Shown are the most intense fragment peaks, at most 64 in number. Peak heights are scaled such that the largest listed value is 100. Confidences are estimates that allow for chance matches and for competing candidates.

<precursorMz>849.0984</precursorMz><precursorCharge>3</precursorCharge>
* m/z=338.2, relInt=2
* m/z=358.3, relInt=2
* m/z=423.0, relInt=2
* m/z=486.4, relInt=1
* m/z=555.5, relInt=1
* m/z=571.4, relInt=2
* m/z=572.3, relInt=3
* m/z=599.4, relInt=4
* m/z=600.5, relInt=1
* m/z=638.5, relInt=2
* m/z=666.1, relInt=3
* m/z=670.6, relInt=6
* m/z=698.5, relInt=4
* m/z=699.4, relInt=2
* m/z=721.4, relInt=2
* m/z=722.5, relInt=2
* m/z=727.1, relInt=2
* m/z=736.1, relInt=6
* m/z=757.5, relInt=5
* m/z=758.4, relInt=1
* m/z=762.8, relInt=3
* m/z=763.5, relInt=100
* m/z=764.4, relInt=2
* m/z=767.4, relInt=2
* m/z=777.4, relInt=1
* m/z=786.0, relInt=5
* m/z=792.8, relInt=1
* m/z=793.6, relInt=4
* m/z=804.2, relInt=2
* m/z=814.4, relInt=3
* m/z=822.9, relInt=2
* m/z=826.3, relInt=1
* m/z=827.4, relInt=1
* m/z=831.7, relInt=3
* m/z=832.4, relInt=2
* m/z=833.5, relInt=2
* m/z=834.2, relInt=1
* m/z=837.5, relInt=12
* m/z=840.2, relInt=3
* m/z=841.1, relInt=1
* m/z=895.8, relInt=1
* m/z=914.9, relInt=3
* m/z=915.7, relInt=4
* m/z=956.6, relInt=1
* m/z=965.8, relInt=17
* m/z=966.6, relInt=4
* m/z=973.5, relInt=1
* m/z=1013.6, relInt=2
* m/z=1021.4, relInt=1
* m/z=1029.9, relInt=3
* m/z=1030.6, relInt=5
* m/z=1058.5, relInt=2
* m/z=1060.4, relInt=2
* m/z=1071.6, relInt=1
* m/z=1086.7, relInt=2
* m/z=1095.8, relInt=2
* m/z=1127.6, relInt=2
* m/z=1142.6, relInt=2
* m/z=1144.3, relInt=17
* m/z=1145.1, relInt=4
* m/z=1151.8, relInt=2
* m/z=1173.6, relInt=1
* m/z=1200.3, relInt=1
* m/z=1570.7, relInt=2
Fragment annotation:
423.0: y7(2+)
572.3: y14(3+)
666.1: b11(2+)
763.5: y19(3+)
786.0: b13-H2O(2+)
793.6: y13(2+)
814.4: b7-H2O
914.9: y15(2+)
965.8: y16(2+)
1029.9: y17(2+)
1086.7: y9
1095.8: y18(2+)
1144.3: y19(2+)
Best match: EEPMETDQEELKELPFQLLVK
Conf.: confident
Lower-ranked matches: -
Formula: C113H181N25O39S | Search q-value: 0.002 | Neutral mass: 2544.273 Da | Residues whose order the peaks leave open: E9-L11, E13-L14, P15-K21

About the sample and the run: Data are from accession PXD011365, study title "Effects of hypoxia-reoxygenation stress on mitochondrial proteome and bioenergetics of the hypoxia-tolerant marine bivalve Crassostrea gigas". Taxonomy: Magallana gigas. Protein cleavage by trypsin. Expect fragment mass errors of up to 0.5 m/z.